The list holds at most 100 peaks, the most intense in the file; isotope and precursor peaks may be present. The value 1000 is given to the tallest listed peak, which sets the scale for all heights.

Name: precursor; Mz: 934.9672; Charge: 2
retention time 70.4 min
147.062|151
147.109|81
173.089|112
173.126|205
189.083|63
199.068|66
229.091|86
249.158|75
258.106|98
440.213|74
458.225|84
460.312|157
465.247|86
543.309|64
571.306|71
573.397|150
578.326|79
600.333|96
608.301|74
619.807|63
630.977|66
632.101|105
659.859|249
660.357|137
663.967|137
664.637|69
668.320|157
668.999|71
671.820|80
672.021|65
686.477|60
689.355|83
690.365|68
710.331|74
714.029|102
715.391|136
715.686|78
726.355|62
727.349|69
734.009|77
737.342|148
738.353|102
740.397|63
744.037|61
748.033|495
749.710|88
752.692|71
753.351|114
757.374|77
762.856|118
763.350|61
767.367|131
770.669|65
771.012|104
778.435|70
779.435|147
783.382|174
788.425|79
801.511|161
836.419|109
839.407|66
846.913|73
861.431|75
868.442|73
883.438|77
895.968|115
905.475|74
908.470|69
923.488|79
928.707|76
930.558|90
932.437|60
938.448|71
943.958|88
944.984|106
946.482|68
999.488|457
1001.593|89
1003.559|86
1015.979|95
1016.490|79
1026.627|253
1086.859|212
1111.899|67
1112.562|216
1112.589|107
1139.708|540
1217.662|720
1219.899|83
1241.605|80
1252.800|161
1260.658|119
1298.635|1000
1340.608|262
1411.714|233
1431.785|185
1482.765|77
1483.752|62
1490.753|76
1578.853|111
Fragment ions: 608.30 = y5; 737.34 = y6; 836.42 = y7; 999.49 = y8; 1112.56 = y9; 1241.61 = y10; 1298.64 = y11; 1411.71 = y12; 1482.77 = y13; 458.23 = b5; 571.31 = b6; 757.37 = b8; 440.21 = b5-H2O; 173.13 = a2; 738.35 = y6 13C
Ranking:
1. SIGEALGELYVEQEFGK, 99%
Cleavages seen: 9 of 16
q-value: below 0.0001
Neutral mass: 1867.920 Da

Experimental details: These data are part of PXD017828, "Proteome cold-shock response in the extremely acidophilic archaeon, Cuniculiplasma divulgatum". Species of origin: Cuniculiplasma divulgatum. The sample: strain: S5 (JCM 30642T); material: cells; medium: modified DSMZ medium 88. The proteins had been digested by trypsin.